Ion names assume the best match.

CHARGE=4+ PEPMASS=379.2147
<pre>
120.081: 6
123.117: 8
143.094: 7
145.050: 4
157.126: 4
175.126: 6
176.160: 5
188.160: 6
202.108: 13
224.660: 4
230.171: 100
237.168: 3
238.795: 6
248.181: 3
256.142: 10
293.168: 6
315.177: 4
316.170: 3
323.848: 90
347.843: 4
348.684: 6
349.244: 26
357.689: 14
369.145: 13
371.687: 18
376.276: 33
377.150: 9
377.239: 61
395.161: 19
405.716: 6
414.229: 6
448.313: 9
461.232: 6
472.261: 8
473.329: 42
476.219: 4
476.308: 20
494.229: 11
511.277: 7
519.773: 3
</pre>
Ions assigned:
376.28: y1
473.33: y2
237.17: y2++
519.77: y7++
377.24: b1
476.31: b2
461.23: y6-H2O++
349.24: a1
448.31: a2
120.08: immonium F
230.17: whole tag
Assignment: (tmt)-FVVELADPK(tmt) + a calcium ion in place of two protons (+37.947 Da) (site open)
Match probability: 90%
Organism: Mus musculus

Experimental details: Sampled organism(s): Mus musculus. Recorded for this sample: strain: C57BL/6 background; material: tibialis anterior muscle; health: mixed: healthy and Duchenne muscular dystrophy models; time: 16 weeks of age; multiplexed genotypes: wild type, mdx, mdx52 (3 mice each); fraction: IEF fraction 43. The digest was prepared with trypsin. Data were collected with HCD fragmentation on Q Exactive.